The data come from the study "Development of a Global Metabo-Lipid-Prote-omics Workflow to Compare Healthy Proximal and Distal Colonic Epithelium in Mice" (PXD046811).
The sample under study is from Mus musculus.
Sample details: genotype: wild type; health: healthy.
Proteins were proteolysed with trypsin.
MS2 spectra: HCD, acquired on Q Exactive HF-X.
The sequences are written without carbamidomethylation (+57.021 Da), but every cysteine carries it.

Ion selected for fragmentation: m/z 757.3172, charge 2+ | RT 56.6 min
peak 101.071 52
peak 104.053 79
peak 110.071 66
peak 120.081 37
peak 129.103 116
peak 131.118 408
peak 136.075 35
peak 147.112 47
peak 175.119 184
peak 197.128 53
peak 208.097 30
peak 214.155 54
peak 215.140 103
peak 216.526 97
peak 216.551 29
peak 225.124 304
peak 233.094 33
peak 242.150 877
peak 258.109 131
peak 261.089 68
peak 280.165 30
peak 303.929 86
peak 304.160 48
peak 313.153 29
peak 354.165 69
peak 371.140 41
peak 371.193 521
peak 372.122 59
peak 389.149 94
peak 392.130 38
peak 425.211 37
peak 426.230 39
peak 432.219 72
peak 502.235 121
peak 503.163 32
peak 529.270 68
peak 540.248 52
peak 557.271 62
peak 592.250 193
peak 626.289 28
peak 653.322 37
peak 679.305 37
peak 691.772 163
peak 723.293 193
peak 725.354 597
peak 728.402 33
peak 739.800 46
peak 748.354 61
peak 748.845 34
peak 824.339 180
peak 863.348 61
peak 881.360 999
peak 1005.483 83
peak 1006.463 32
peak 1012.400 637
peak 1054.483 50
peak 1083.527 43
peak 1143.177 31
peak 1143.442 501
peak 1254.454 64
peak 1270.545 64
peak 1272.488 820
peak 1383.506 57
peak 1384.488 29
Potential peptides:
* LQEMMGTMCQER: 99%
Modified residues: only the fixed ones | Error: +0.3 ppm | Matched intensity: 70% | Cleavages seen: 10 of 11 | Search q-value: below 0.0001 | Protein's organism: Mus musculus | Residues whose order the peaks leave open: L1-Q2
Matched peaks: imm Q (101.071), imm M (104.053), y1 (175.119), a2 (214.155), b2-NH3 (225.124), internal TM (233.094), b2 (242.150), internal QE (258.109), internal EM (261.089), y2 (304.160), b3-NH3 (354.165), internal QEM-H2O (371.140), b3 (371.193), internal QEM (389.149), internal EMM (392.130), y3 (432.219), b4 (502.235), y4 (592.250), y11-H2O^2+ (691.772), y5 (723.293), y6 (824.339), y7-H2O (863.348), y7 (881.360), y8 (1012.400), y9 (1143.442), y10 (1272.488), y11-NH3 (1383.506)